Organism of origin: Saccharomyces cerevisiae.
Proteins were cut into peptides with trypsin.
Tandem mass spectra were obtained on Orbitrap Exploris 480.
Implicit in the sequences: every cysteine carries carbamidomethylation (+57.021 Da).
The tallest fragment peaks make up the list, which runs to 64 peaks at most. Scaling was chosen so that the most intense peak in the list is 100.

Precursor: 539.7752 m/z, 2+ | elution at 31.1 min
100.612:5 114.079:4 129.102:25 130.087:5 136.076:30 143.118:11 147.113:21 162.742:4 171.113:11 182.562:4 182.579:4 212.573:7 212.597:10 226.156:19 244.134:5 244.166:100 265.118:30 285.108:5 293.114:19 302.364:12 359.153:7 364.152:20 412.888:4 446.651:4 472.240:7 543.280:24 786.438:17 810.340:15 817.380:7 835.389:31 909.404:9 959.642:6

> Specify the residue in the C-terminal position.
That is lysine (K).

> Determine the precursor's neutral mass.
By the relation M = (m/z − 1.00728) × 2, M is 1077.536 Da.

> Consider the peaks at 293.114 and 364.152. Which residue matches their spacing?
For a gap of 71.038, the match is alanine (A), with residue mass 71.037.

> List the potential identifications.
YEALDKDPK (almost certain)

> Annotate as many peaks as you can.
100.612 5 ?
114.079 4 ?
129.102 25 y1-H2O
130.087 5 y1-NH3
136.076 30 Imm-Y
143.118 11 ?
147.113 21 y1
162.742 4 ?
171.113 11 ?
182.562 4 ?
182.579 4 ?
212.573 7 ?
212.597 10 ?
226.156 19 y2-H2O
244.134 5 ?
244.166 100 y2
265.118 30 a2
285.108 5 ?
293.114 19 b2
302.364 12 ?
359.153 7 ?
364.152 20 b3
412.888 4 ?
446.651 4 ?
472.240 7 internal LDKD
543.280 24 ?
786.438 17 y7
810.340 15 ?
817.380 7 b7-H2O
835.389 31 b7
909.404 9 ?
959.642 6 ?